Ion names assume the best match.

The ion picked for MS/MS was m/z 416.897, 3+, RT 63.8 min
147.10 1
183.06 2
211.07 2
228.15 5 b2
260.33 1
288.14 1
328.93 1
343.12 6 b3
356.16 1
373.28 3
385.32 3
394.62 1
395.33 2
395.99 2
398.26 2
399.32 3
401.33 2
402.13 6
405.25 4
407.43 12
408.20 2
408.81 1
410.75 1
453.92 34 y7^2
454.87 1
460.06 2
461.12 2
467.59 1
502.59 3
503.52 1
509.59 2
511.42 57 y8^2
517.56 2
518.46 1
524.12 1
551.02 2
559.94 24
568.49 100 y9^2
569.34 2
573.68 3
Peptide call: INDPVRMYLK
Probability: 0.99
Calculated monoisotopic mass: 1247.6696 Da
Explained intensity: 66%
Backbone bonds with an ion: 3 of 9
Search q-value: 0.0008
From protein: RNA polymerase sigma factor SigA (sigA, P06224)
Protein's organism: Bacillus subtilis
Order taken from the database: P4-K10

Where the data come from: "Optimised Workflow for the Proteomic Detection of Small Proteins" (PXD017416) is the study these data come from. Source organism: Bacillus subtilis subsp. subtilis str. 168. Sample conditions: strain: 168 trp+; material: cells; extract: Lys-C digest; method: LTQ Orbitrap Elite, CID. Fragmentation = CID. The fragment scans are low resolution (about ±0.5 m/z).